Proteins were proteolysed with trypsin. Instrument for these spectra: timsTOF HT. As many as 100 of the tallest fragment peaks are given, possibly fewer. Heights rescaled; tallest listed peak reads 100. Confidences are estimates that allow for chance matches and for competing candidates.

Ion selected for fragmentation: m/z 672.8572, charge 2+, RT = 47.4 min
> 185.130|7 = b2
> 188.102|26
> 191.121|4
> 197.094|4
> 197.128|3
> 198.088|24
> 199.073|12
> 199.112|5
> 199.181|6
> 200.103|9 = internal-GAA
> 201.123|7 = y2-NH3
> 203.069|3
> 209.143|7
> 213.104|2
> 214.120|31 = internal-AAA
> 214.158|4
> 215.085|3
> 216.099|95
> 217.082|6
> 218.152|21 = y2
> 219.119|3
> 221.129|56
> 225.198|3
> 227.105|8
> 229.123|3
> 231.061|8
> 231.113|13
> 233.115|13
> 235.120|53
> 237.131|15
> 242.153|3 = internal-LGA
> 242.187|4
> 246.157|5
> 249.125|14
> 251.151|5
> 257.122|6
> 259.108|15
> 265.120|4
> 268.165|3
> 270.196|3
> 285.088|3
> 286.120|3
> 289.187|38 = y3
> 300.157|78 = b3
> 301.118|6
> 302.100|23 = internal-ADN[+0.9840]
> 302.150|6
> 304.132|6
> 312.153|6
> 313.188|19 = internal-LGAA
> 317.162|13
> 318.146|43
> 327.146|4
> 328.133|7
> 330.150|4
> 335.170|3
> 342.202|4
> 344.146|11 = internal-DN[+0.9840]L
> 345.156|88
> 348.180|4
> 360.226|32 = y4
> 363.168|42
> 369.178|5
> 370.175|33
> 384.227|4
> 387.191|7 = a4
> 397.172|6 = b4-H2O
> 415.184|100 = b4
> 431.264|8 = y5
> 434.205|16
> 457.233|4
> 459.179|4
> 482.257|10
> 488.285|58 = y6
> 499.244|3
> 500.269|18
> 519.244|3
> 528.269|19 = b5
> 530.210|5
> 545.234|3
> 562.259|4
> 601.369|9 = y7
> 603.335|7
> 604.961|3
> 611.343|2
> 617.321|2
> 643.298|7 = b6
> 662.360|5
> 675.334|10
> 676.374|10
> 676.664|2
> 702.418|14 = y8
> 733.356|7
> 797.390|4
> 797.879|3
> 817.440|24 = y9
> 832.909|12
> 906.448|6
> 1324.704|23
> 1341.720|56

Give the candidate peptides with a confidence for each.
LADN[+0.9840]LDTLGAAAAK (confidence 0.99)

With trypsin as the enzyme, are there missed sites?
No, none.

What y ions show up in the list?
y2, y3, y4, y5, y6, y7, y8 and y9.

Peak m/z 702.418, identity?
The peak at m/z 702.418 is y8: the last 8 residues (TLGAAAAK), charge 1+.

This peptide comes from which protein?
Apolipoprotein A-I (A0A8B9EF00, Anser cygnoides), residues 75 to 88; the same sequence is also encoded elsewhere (other genes: 3).